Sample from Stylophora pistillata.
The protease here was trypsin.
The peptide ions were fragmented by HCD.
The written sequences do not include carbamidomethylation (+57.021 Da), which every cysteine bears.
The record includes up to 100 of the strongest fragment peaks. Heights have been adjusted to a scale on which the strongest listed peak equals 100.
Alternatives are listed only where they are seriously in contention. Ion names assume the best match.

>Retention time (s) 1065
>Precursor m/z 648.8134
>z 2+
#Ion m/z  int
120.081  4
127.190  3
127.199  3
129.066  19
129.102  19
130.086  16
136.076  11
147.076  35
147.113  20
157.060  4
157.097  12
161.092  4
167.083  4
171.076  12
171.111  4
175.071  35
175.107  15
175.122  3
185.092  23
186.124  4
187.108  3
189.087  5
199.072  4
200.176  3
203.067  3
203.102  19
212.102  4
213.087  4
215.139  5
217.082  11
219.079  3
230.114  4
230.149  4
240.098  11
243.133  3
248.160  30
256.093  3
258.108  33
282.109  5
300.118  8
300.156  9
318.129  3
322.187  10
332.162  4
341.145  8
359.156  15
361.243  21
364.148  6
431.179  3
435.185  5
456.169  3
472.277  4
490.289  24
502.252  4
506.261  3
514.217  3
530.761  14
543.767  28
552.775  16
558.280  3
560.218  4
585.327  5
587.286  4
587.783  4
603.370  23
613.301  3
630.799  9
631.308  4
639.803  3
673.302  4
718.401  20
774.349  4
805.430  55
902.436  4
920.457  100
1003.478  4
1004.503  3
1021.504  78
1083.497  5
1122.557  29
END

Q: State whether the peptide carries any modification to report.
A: No modifications to list.

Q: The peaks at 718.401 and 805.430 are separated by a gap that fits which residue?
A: The step is 87.029; serine (S) has residue mass 87.032 and matches it.

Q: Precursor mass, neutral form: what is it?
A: By the relation M = (m/z − 1.00728) × 2, M is 1295.612 Da.

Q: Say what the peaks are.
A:
mz,ion
147.11,y_1 +K
248.16,y_2 +T
361.24,y_3 +L
490.29,y_4 +E
603.37,y_5 +I
718.40,y_6 +D
805.43,y_7 +S
920.46,y_8 +D
1021.50,y_9 +T
1122.56,y_10 +T
175.07,b_2 +SS
129.10,y_1-H2O
130.09,y_1-NH3
230.15,y_2-H2O
472.28,y_4-H2O
902.44,y_8-H2O
502.25,y_9-H2O²⁺
552.78,y_10-H2O²⁺
157.06,b_2-H2O
258.11,b_3-H2O
359.16,b_4-H2O
147.08,a_2
639.80,p-H2O²⁺
161.09,int(ST-CO)
171.08,int(ST-H2O)
175.11,int(TT-CO)
185.09,int(TT-H2O)
189.09,int(ST)
199.07,int(TD-H2O)
203.07,int(DS)
203.10,int(TT)
215.14,int(LT)
217.08,int(TD)
243.13,int(IE)
300.12,int(TTD-H2O)
318.13,int(TTD)
431.18,int(DSDI)

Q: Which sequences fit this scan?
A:
1. SSTTDSDIELTK	confident, 99%

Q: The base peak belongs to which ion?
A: At m/z 920.457: y_8, corresponding to the last 8 residues (DSDIELTK), charge 1+.